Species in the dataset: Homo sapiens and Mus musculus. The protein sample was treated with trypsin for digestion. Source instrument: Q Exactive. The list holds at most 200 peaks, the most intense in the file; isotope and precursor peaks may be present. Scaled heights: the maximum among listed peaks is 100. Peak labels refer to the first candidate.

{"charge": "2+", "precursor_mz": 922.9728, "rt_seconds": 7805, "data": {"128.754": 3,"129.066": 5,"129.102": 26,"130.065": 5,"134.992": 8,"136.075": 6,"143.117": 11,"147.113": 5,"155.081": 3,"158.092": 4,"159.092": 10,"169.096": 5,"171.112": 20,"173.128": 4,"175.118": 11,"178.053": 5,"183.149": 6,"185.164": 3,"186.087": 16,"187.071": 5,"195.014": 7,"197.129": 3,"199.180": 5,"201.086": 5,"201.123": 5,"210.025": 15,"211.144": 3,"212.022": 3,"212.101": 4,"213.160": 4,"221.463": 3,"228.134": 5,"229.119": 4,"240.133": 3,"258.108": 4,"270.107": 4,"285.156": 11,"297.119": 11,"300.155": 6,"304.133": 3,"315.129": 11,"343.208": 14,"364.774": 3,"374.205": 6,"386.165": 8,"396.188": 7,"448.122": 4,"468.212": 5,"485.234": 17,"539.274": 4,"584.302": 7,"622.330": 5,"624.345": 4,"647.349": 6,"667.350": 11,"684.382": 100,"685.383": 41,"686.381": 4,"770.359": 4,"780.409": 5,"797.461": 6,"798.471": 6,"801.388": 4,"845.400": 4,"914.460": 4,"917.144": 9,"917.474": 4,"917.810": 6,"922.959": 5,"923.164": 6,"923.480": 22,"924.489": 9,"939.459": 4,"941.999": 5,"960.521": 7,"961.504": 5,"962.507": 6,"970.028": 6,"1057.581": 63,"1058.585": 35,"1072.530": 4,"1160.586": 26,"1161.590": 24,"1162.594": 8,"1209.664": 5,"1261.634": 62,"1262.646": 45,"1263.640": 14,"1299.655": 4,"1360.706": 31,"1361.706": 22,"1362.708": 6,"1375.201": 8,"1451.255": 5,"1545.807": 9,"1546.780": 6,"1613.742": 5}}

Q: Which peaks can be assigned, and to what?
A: 175.118 y1 +R, 343.208 y3 +PA, 684.382 y6 +PPF, 797.461 y7 +L, 960.521 y8 +Y, 1057.581 y9 +P, 1160.586 y10 +C, 1261.634 y11 +T, 1360.706 y12 +V, 171.112 b2 +VA, 300.155 b3 +E, 485.234 b5 +GQ, 584.302 b6 +V, 158.092 y1-NH3, 468.212 b5-NH3, 143.117 a2, 914.460 parent-NH3++, 169.096 int PA, 173.128 int VT-CO, 183.149 int LP-CO, 186.087 int GQ, 187.071 int EG, 201.086 int AE, 201.123 int VT, 211.144 int LP, 228.134 int QV, 258.108 int AEG, 285.156 int GQV, 297.119 int EGQ-H2O, 304.133 int VTC, 315.129 int EGQ, 374.205 int PYL, 386.165 int AEGQ, 136.075 imm Y, 685.383 y6 13C, 686.381 y6 13C2, 798.471 y7 13C, 1058.585 y9 13C, 1161.590 y10 13C, 1162.594 y10 13C2, 1262.646 y11 13C, 1263.640 y11 13C2, 1361.706 y12 13C, 1362.708 y12 13C2

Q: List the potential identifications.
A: VAEGQVTCPYLPPFPAR, probability 99%

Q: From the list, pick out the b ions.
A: b2, b3, b5 and b6.

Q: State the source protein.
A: Large ribosomal subunit protein mL38 (MRPL38, Q96DV4, Homo sapiens), residues 245 to 261.

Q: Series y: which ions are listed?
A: y1, y3, y6, y7, y8, y9, y10, y11 and y12.

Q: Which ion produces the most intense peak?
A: Ion: y6. m/z: 684.382. Corresponds to the last 6 residues (PPFPAR), charge 1+.